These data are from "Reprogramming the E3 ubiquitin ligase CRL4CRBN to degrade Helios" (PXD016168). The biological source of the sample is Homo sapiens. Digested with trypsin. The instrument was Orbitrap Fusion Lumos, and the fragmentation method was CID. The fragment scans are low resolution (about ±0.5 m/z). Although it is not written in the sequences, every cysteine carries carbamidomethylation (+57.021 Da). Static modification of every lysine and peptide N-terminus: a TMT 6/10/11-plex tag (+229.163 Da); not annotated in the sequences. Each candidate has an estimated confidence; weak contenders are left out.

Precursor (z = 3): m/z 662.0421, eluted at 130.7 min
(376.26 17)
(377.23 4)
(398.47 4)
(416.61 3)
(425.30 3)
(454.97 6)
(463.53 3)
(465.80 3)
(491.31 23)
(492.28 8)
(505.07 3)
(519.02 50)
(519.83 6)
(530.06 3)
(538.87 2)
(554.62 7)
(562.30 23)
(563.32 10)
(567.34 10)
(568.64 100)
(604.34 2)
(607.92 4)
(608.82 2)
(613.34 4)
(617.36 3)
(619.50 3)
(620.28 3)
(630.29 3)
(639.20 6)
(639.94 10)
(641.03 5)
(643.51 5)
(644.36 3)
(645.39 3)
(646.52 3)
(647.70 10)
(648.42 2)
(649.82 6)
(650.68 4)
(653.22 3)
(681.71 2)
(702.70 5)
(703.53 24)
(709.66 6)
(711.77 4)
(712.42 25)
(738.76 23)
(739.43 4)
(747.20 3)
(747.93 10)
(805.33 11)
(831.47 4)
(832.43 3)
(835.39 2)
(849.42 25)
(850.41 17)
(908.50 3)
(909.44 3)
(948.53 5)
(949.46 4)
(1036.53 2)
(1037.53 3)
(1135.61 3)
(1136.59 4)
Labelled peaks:
376.26  y1 +K
491.31  y2 +D
562.30  y3 +A
849.42  y5 +WT
948.53  y6 +V
538.87  y7^2+ +Q
567.34  b3 +THV
908.50  b6 +PML
1036.53  b7 +Q
519.02  b7^2+
1135.61  b8 +V
568.64  b8^2+
805.33  b12^2+
645.39  y4-18
831.47  y5-18
377.23  y1 13C
492.28  y2 13C
563.32  y3 13C
850.41  y5 13C
Peptide matches:
- THVPMLQVWTADK (confidence 0.99)
Formula: C85[13C]8H148N20[15N]2O23S; Theoretical neutral mass: 1983.1017 Da; Error: +1.4 ppm; Explained intensity: 56%; Cleavages seen: 7 of 12; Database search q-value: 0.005; Species: Homo sapiens; Stretches of unproven order: T1-V3, P4-L6, W9-T10